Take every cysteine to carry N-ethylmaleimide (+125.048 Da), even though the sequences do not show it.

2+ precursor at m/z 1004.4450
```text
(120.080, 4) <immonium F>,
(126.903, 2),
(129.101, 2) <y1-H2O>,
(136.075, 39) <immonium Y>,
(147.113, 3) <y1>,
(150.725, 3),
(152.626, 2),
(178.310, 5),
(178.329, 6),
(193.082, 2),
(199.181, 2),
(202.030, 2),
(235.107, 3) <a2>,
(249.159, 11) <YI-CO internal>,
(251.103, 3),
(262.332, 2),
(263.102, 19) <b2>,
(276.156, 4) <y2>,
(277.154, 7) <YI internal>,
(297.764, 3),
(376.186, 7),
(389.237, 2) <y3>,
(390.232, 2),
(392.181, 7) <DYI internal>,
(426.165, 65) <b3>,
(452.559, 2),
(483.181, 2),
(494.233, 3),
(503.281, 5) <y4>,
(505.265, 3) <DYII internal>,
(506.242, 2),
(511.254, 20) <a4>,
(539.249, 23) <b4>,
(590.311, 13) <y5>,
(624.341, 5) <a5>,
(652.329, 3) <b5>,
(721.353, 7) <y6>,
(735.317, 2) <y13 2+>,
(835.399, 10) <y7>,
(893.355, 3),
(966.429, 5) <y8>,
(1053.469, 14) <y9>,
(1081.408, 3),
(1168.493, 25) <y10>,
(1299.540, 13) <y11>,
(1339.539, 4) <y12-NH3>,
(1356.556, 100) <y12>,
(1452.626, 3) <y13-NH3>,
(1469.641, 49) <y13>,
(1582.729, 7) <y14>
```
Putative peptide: FDYIIGMDSMNMSNIEK
ID confidence: very high
Not ruled out: -
Molecular formula: C86H134N20O29S3
Monoisotopic mass: 2006.8788 Da
Precursor mass error: -1.7 ppm
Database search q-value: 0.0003
Measured neutral mass: 2006.875 Da

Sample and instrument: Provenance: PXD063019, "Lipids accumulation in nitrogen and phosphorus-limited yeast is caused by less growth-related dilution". Organisms in this study: Yarrowia lipolytica and Rhodotorula toruloides. Sample details: strain: IFO0880; material: cells; method: label-free data-dependent acquisition, Orbitrap Fusion Lumos. The protein sample was treated with trypsin for digestion. Fragmentation = HCD.